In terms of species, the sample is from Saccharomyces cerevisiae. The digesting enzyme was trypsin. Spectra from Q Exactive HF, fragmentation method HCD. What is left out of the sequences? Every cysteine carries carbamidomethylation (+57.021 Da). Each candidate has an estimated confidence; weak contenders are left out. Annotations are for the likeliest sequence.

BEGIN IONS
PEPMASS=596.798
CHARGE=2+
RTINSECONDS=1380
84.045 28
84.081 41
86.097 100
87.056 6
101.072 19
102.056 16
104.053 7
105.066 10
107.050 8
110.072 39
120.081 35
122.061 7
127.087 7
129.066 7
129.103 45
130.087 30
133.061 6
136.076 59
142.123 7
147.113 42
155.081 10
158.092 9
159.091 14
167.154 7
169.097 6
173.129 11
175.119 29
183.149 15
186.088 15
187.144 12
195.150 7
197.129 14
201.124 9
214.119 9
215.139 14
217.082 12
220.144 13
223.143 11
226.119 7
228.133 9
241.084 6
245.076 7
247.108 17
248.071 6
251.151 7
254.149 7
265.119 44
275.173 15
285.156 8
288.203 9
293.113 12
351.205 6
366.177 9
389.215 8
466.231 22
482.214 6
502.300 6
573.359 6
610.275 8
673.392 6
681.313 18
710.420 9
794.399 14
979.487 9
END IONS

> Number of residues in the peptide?
Residues: 11.

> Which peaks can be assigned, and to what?
175.119: y1, 482.214: y3, 610.275: y4, 681.313: y5, 794.399: y6, 979.487: y8, 214.119: b3, 158.092: y1-NH3, 87.056: a2, 285.156: VGQ internal, 84.045: Imm-Q-NH3, 86.097: Imm-L/I, 101.072: Imm-Q, 120.081: Imm-F

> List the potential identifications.
GGVGQLAQFCR
Confidence: secure, 99%
Alternative assignments: -

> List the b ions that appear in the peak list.
b3.